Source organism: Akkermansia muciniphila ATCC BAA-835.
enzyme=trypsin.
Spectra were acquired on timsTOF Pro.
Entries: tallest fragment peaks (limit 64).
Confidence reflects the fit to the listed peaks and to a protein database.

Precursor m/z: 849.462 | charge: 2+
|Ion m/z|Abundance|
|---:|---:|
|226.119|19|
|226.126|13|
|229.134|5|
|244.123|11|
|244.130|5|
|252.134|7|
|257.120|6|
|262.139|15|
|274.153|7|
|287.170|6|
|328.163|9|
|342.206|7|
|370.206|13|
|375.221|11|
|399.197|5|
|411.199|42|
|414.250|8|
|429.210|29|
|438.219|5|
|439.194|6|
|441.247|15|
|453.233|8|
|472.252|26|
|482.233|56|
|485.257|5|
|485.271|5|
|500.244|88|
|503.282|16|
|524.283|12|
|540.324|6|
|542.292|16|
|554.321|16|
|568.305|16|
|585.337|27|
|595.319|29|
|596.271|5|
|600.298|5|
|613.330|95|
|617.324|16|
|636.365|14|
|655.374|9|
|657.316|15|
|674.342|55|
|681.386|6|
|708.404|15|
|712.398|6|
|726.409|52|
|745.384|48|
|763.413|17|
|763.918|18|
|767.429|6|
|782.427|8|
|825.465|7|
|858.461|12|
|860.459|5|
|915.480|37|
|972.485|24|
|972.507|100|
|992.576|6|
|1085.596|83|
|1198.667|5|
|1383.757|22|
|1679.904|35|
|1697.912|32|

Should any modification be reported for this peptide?
Nope.

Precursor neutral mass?
1696.909 Da, where the mass equals 2 times (m/z − 1.00728).

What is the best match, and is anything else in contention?
ATAAGGAILGGIAGNQIDK
How sure: 0.99

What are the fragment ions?
b3-18 at 226.119, b3 at 244.130, y2 at 262.139, y3 at 375.221, b6-18 at 411.199, b6 at 429.210, a7 at 472.252, b7-18 at 482.233, y4-18 at 485.271, b7 at 500.244, y4 at 503.282, a8 at 585.337, b8-18 at 595.319, y5-17 at 600.298, b8 at 613.330, y5 at 617.324, y6-17 at 657.316, y6 at 674.342, b9-18 at 708.404, b9 at 726.409, y7 at 745.384, y17^2+ at 763.413, y17^2+ isotope at 763.918, y8 at 858.461, y9 at 915.480, y10 at 972.507, y11 at 1085.596, y12 at 1198.667, y15 at 1383.757, p at 1697.912

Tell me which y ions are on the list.
y2, y3, y4, y5, y6, y7, y8, y9, y10, y11, y12, y15 and y17.

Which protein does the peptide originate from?
17 kDa surface antigen (Amuc_1310, B2URP9), residues 85 to 103.

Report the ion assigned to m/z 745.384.
mz=745.384; ion=y7; description=the last 7 residues (AGNQIDK), charge 1+